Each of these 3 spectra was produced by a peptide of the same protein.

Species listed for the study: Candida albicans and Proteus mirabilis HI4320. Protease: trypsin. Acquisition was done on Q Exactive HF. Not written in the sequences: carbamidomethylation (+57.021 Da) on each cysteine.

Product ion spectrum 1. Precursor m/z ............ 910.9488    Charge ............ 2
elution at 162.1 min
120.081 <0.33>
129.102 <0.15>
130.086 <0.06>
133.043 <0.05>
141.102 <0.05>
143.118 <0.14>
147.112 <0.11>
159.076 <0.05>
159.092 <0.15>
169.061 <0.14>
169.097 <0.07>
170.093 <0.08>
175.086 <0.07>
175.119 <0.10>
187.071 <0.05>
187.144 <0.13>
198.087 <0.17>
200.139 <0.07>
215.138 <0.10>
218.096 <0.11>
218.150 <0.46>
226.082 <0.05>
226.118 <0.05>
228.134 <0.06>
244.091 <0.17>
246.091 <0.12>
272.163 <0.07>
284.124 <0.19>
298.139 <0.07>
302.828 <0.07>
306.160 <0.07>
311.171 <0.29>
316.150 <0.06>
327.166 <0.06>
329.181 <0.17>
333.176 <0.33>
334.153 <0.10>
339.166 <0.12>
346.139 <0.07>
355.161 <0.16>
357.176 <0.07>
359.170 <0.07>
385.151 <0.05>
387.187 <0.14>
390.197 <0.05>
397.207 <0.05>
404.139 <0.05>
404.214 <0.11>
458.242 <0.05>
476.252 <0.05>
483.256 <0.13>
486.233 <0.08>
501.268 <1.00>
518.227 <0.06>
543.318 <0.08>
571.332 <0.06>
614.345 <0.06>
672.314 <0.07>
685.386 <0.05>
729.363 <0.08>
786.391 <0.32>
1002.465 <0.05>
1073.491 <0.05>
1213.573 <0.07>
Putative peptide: EGGIFWMDSLAIPAN(+0.98)AK
ID confidence: high, 99%
Assignments: [(501.268, "y5"), (218.150, "y2"), (333.176, "y3"), (120.081, "immonium F"), (284.124, "int(PAN(+0.98))"), (244.091, "b3"), (329.181, "a4"), (355.161, "int(PAN(+0.98)A)"), (129.102, "y1-H2O"), (159.092, "immonium W"), (387.187, "y4-NH3"), (169.061, "b2-H2O"), (339.166, "b4-H2O"), (404.214, "y4"), (147.112, "y1"), (334.153, "int(FW)"), (486.233, "b5-H2O"), (169.097, "int(PA)"), (306.160, "int(FW-CO)"), (357.176, "b4"), (672.314, "b6-H2O"), (200.139, "y2-H2O"), (614.345, "y6"), (316.150, "y3-NH3"), (228.134, "int(GGI)"), (130.086, "y1-NH3"), (397.207, "int(IPAN(+0.98))"), (226.082, "b3-H2O"), (187.071, "b2"), (159.076, "a2"), (685.386, "y7"), (141.102, "int(PA-CO)")]

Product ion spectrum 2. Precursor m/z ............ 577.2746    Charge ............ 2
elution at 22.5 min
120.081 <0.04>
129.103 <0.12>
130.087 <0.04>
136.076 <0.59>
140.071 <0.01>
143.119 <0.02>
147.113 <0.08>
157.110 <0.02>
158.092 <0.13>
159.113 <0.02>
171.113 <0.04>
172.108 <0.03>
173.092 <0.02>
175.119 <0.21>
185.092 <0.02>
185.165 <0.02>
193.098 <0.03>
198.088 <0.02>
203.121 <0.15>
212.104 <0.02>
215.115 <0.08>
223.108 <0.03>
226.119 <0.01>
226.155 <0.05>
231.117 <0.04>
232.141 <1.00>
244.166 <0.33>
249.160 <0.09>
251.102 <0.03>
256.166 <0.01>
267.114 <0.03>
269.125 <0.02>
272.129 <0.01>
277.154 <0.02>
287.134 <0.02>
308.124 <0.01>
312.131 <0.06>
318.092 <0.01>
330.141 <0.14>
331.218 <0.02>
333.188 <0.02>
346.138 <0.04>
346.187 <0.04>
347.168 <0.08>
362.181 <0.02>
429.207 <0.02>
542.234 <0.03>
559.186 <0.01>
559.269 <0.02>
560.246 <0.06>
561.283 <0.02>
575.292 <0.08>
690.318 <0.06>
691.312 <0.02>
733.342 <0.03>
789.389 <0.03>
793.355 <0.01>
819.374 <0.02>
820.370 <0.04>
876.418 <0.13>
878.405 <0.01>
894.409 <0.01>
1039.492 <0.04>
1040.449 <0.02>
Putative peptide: LGYSGN(+0.98)TTDPK
ID confidence: fairly high, 95%
Assignments: [(136.076, "immonium Y"), (244.166, "y2"), (129.103, "y1-H2O"), (147.113, "y1"), (226.155, "y2-H2O"), (130.087, "y1-NH3"), (171.113, "b2"), (820.370, "y8"), (733.342, "y7"), (143.119, "a2"), (1040.449, "y10"), (561.283, "y5"), (308.124, "int(GYS)")]

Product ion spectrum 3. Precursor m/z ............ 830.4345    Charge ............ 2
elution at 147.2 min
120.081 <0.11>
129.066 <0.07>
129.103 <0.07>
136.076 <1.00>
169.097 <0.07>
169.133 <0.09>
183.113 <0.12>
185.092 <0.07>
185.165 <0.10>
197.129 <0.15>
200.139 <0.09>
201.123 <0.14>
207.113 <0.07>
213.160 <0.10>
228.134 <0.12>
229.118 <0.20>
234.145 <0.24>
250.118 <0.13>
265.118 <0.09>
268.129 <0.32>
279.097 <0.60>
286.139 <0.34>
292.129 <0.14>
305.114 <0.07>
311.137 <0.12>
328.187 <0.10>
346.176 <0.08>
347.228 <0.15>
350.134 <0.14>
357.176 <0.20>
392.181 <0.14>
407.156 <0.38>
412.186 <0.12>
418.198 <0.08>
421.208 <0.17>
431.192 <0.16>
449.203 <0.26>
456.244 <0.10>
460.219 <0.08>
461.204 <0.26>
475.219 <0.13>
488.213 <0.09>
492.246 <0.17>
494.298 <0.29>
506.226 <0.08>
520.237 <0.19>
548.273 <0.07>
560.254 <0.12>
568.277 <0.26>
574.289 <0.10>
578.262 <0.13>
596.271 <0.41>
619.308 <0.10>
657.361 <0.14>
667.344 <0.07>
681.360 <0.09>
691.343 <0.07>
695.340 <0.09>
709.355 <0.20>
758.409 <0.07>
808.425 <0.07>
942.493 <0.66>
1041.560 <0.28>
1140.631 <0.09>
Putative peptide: GAYDLVVPSTYFISK
ID confidence: high, 99%
Assignments: [(136.076, "immonium Y"), (942.493, "y8"), (596.271, "int(PSTYF)"), (407.156, "b4"), (286.139, "int(PST)"), (268.129, "int(PST-H2O)"), (494.298, "y4"), (1041.560, "y9"), (449.203, "int(PSTY)"), (234.145, "y2"), (709.355, "int(PSTYFI)"), (520.237, "b5"), (492.246, "a5"), (347.228, "y3"), (350.134, "int(AYD)"), (292.129, "b3"), (392.181, "int(YDL)"), (657.361, "y5"), (412.186, "int(TYF)"), (120.081, "immonium F"), (328.187, "int(DLV)"), (619.308, "b6"), (1140.631, "y10"), (129.066, "b2"), (758.409, "y6"), (129.103, "y1-H2O")]

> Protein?
Putrescine-binding periplasmic protein (potD, B4EYH9, Proteus mirabilis).

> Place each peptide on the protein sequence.
GAYDLVVPSTYFISK (74-88), LGYSGNTTDPK (179-189), EGGIFWMDSLAIPANAK (249-265).

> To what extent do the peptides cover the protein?
Sequence coverage: 43/347 residues, 12%.